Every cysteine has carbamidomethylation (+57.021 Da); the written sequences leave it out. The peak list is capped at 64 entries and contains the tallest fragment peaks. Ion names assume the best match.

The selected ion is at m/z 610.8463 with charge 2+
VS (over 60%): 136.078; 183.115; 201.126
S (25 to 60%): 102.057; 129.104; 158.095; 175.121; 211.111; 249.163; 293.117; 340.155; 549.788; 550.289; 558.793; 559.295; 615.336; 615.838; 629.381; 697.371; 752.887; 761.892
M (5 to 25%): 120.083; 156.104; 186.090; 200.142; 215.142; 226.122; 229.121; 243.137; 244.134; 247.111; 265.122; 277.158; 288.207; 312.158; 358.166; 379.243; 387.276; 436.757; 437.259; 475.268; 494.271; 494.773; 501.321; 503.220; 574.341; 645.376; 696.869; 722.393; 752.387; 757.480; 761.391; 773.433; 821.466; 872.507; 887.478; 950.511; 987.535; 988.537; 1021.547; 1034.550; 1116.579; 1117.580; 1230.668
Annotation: 175.121 = y1+, 722.393 = y6+, 821.466 = y7+, 950.511 = y8+, 1021.547 = y9+, 200.142 = b2+, 158.095 = y1-NH3+, 183.115 = b2-NH3+, 102.057 = imm E, 120.083 = imm F
Proposed sequence: AKAEVLAFSER, 0.90
Mods: none; Precursor error: +18.0 ppm; Intensity explained: 17%; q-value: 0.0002; Neutral mass: 1219.678 Da; Order not shown by the fragments: A1-K2, L6-E10

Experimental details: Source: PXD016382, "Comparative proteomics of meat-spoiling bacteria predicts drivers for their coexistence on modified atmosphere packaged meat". Sample details: material: bacterial cells; medium: meat simulation medium; time: exponential growth phase. The proteins had been digested by trypsin. Acquisition: HCD on Q Exactive HF-X.